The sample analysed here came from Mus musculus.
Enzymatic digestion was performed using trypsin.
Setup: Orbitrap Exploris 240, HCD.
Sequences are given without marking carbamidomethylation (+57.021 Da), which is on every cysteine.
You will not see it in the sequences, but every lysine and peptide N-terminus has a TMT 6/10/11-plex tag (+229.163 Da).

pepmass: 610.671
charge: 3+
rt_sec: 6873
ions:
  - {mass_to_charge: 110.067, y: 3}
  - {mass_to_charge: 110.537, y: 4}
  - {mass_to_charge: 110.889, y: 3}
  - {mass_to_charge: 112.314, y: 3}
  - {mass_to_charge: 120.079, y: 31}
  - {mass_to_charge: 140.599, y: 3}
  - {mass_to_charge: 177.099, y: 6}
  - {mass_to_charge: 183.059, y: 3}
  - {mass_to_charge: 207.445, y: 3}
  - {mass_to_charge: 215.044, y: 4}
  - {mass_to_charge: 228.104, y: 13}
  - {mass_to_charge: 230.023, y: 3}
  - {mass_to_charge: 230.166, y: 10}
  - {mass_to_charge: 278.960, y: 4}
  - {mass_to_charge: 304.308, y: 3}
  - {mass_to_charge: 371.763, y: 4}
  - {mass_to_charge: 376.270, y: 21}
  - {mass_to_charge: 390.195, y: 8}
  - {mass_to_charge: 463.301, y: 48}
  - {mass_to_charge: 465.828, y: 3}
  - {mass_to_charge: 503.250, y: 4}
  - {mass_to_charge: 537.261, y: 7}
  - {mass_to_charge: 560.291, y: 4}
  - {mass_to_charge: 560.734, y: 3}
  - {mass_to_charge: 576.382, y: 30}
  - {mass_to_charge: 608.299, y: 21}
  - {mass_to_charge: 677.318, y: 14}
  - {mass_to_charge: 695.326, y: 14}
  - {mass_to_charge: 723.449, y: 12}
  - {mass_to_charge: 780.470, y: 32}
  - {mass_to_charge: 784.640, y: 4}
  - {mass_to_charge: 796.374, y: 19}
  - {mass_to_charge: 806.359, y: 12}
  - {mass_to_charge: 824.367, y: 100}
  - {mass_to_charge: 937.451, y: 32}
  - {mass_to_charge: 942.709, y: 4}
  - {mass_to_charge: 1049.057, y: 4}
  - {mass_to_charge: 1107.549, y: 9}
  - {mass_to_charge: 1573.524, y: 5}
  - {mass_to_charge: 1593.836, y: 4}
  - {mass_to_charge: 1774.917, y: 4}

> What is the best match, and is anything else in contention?
1. CFASEIIGFLSK (0.99)

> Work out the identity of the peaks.
120.079 is imm(F), 230.166 is cleaved tag, 376.270 is y1, 390.195 is b1, 463.301 is y2, 537.261 is b2, 576.382 is y3, 608.299 is b3, 677.318 is b4-H2O, 695.326 is b4, 723.449 is y4, 780.470 is y5, 796.374 is a5, 806.359 is b5-H2O, 824.367 is b5, 937.451 is b6, 1107.549 is b8

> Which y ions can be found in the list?
y1, y2, y3, y4 and y5.